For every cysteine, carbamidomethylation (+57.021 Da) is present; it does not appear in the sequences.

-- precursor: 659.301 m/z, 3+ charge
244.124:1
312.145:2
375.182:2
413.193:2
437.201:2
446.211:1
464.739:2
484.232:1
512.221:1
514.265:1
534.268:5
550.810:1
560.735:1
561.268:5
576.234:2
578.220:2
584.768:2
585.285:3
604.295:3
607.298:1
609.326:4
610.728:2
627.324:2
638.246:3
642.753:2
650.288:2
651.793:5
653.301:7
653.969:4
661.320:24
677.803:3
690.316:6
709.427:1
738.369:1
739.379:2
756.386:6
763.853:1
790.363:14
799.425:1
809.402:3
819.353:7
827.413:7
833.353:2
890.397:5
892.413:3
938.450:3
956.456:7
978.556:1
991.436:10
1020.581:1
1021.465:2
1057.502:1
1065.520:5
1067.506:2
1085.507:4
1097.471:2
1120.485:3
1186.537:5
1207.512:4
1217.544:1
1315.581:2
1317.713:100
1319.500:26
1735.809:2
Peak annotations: 604.295 is y6, 661.320 is y7 +G, 790.363 is y8 +E, 446.211 is y9++ +T, 514.265 is b4, 756.386 is b6 +LE, 827.413 is b7 +A, 956.456 is b8 +E, 1085.507 is b9 +E, 1186.537 is b10 +T, 1315.581 is b11 +E, 437.201 is y9-H2O++, 609.326 is b5-H2O, 738.369 is b6-H2O, 809.402 is b7-H2O, 938.450 is b8-H2O, 1067.506 is b9-H2O, 584.768 is b10-H2O++, 677.803 is b12-H2O++, 763.853 is b14-H2O++, 892.413 is b17-H2O++, 799.425 is a7, 1057.502 is a9, 653.301 is prec-H2O+++
Best match: EIDRLEAEETEGATDAAR (fairly high, 90%)
Formula: C79H130N24O35 | Monoisotopic mass: 1974.9130 Da | Matched intensity: 31% | Backbone bonds with an ion: 8 of 17 | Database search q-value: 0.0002 | Protein: Nuclear segregation protein (PDIGIT_LOCUS7696, A0A9W4UHY6) | Measured neutral mass: 1974.881 Da

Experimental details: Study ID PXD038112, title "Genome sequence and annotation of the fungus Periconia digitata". Source species: Periconia digitata. Conditions of this sample: strain: Y3 (CNCM I-4278); material: mycelium. The proteins had been digested by trypsin. Spectrometer: timsTOF Pro.